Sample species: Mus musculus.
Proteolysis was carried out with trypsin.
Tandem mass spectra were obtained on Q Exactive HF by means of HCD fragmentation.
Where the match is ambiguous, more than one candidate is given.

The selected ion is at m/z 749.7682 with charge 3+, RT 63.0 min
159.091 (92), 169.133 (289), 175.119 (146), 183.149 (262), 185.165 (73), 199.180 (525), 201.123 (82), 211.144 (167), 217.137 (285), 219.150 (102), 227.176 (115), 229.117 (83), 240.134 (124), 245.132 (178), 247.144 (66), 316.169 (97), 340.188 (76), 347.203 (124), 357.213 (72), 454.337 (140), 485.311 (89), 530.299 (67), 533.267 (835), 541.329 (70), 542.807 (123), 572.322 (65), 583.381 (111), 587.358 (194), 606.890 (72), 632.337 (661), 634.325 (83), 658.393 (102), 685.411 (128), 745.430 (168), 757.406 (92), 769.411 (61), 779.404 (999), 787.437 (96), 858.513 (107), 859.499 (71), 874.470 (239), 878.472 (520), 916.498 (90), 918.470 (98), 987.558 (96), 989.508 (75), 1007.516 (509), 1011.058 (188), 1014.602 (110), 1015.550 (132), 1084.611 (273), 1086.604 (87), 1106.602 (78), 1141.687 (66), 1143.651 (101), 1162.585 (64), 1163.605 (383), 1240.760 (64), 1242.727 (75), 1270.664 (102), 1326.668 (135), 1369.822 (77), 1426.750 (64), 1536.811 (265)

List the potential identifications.
LIKVEKPLYGVEVFVGETAR
Chance of being right: 0.90

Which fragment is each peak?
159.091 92 ?
169.133 289 b3-18(2+)
175.119 146 y1
183.149 262 PL-28 internal
185.165 73 ?
199.180 525 a2
201.123 82 VE-28 internal
211.144 167 PL internal
217.137 285 ?
219.150 102 VF-28 internal
227.176 115 b2
229.117 83 VE internal
240.134 124 ?
245.132 178 ?
247.144 66 VF internal
316.169 97 ?
340.188 76 ?
347.203 124 y3
357.213 72 KVE internal
454.337 140 b4
485.311 89 KVEK internal
530.299 67 PLYGV internal
533.267 835 y5
541.329 70 ?
542.807 123 ?
572.322 65 ?
583.381 111 b5
587.358 194 ?
606.890 72 ?
632.337 661 y6
634.325 83 ?
658.393 102 ?
685.411 128 b12(2+)
745.430 168 ?
757.406 92 ?
769.411 61 ?
779.404 999 y7
787.437 96 ?
858.513 107 ?
859.499 71 ?
874.470 239 ?
878.472 520 y8
916.498 90 ?
918.470 98 ?
987.558 96 ?
989.508 75 y9-18
1007.516 509 y9
1011.058 188 y18(2+)
1014.602 110 ?
1015.550 132 ?
1084.611 273 ?
1086.604 87 ?
1106.602 78 ?
1141.687 66 b10
1143.651 101 ?
1162.585 64 ?
1163.605 383 y11
1240.760 64 b11
1242.727 75 ?
1270.664 102 ?
1326.668 135 y12
1369.822 77 b12
1426.750 64 ?
1536.811 265 y14
Probably mixed in: IMAVNKYGVGEPLESAPVLMK (3+, m/z 749.40): b2 245.132, b3 316.169, y5 587.358, y6 658.393, y7 745.430, y8 874.470, y9 987.558, y10 1084.611, b11 1162.585, y12 1270.664